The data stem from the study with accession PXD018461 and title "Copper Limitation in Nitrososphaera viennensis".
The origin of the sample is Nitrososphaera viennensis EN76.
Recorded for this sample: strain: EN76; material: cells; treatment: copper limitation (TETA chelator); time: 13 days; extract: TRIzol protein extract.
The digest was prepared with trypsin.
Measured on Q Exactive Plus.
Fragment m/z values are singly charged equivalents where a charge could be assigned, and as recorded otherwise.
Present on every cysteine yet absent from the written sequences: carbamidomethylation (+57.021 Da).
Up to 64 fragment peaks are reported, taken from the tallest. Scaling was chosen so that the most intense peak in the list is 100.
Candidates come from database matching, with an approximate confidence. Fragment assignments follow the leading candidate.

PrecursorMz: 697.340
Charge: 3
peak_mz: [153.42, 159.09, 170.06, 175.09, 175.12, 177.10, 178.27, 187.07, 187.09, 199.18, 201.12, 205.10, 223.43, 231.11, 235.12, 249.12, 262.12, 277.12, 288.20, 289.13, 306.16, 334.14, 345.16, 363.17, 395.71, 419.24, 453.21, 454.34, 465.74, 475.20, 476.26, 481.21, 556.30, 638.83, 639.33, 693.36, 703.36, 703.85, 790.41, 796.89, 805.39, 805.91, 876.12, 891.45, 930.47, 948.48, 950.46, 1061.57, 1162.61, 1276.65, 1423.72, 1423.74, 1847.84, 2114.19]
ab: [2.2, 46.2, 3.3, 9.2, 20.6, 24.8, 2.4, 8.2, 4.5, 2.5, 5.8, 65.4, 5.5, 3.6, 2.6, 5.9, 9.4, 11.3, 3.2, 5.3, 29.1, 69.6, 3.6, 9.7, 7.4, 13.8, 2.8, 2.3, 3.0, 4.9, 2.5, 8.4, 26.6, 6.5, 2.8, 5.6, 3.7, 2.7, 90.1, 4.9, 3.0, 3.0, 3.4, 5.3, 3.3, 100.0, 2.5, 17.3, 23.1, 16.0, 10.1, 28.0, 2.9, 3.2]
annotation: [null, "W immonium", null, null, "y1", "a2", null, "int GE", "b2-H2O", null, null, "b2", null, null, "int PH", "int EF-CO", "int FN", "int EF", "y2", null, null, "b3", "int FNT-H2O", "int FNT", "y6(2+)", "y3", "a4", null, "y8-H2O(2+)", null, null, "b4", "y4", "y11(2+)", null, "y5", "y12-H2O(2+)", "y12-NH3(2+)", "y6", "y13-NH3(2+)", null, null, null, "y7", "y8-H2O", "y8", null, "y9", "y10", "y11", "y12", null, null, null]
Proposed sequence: FGEFWFNTLGTPHHMLR
Assignment confidence: 0.99
Formula: C99H136N26O23S | Protein match: Phosphoribosylaminoimidazole-succinocarboxamide synthase (purC, A0A060HH76) | Organism: Nitrososphaera viennensis | Neutral mass: 2088.998 Da | Stretches of unproven order: F1-G2